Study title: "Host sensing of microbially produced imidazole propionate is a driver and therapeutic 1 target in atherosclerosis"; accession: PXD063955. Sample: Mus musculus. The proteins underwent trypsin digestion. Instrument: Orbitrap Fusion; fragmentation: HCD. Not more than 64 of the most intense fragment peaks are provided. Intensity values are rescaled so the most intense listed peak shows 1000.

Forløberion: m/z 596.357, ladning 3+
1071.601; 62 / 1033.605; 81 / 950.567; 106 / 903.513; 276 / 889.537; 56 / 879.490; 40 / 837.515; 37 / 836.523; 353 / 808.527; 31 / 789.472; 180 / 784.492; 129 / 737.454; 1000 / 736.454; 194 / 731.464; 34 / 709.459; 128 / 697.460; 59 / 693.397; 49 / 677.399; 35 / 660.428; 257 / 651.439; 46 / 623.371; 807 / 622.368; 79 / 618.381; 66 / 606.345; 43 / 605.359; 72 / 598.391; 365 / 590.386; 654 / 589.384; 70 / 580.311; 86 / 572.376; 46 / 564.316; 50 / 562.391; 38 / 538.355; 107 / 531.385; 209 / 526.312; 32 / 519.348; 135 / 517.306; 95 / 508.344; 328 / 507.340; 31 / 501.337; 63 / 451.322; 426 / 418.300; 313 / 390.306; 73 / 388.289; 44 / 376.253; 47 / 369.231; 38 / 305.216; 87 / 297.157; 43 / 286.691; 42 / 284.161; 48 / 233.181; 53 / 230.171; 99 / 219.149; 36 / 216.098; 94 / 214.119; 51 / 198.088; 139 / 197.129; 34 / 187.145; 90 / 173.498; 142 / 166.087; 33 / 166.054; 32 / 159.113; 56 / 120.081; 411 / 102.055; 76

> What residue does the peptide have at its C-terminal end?
Lysine, symbol K.

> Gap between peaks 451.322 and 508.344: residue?
Spacing 57.022 -> glycine (G), residue mass 57.021.

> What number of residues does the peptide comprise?
Residues: 11.

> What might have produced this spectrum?
[TMTpro]-LTAFVNTLN[Deamidated]GK[TMTpro] (prob. 0.99)

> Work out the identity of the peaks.
120.081: Imm-F
198.088: int NT-H2O
214.119: int VN
216.098: int NT
305.216: whole tag
390.306: a1
418.300: b1
451.322: y1
501.337: b2-H2O
508.344: y2
519.348: b2
562.391: a3
572.376: b3-H2O
590.386: b3
605.359: y3-H2O
606.345: y3-NH3
623.371: y3
709.459: a4
736.454: y4
737.454: b4
808.527: a5
836.523: b5
950.567: b6
1033.605: b7-H2O

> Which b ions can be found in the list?
b1, b2, b3, b4, b5 and b6.